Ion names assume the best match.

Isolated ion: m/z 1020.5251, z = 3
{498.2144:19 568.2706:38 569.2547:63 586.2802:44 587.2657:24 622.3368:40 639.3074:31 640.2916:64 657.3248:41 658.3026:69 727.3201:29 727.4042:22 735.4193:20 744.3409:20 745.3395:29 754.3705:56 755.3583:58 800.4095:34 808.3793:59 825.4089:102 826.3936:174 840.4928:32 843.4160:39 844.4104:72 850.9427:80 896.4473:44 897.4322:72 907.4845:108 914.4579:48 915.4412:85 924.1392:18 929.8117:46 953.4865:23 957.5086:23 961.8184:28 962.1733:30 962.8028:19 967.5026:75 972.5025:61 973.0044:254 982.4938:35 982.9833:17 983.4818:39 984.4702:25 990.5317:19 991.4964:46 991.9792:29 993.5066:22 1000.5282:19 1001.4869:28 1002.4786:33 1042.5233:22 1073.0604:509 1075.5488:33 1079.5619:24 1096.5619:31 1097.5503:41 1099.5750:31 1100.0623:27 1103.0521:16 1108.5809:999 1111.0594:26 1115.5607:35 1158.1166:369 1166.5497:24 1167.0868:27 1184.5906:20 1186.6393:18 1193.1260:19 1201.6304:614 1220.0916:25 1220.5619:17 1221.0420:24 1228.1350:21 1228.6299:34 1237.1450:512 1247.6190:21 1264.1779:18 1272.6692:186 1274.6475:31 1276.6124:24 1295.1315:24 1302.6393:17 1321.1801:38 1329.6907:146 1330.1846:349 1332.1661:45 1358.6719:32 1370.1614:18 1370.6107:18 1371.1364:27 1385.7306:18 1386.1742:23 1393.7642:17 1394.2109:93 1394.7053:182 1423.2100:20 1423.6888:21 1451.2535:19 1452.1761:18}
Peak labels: 727.40 -> y6, 840.49 -> y7, 800.41 -> y14++, 850.94 -> y15++, 907.48 -> y16++, 973.00 -> y17++, 1073.06 -> y19++, 1108.58 -> y20++, 1158.12 -> y21++, 1201.63 -> y22++, 1237.15 -> y23++, 1272.67 -> y24++, 1330.18 -> y25++, 1394.21 -> y26++, 929.81 -> y26+++, 967.50 -> y27+++, 586.28 -> b6, 657.32 -> b7, 744.34 -> b8, 843.42 -> b9, 914.46 -> b10, 1001.49 -> b11, 1099.58 -> y20-H2O++, 1100.06 -> y20-NH3++, 1193.13 -> y22-NH3++, 1228.14 -> y23-H2O++, 1228.63 -> y23-NH3++, 1321.18 -> y25-H2O++, 498.21 -> b5-NH3, 568.27 -> b6-H2O, 569.25 -> b6-NH3, 639.31 -> b7-H2O, 640.29 -> b7-NH3, 727.32 -> b8-NH3, 825.41 -> b9-H2O, 826.39 -> b9-NH3, 896.45 -> b10-H2O, 897.43 -> b10-NH3, 983.48 -> b11-H2O, 984.47 -> b11-NH3, 1096.56 -> b12-H2O, 1097.55 -> b12-NH3, 745.34 -> b8 iso1, 1394.71 -> y26++ iso1
Interpretation: SALQN[+0.9840]AASVASLMLTTEVMIADIPEKEPK picked at isotope +1
ID confidence: 0.55
Other candidates: SALQ[+0.9840]NAASVASLMLTTEVMIADIPEKEPK picked at isotope +1 (0.35)

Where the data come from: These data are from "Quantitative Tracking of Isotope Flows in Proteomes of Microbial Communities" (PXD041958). Sample conditions: organism: acid mine drainage microbial community; material: biofilm; time: time point 0; setting: laboratory bioreactor, 40 °C, aerobic. Proteolytic enzyme: trypsin. Measured on LTQ Orbitrap Velos (CID).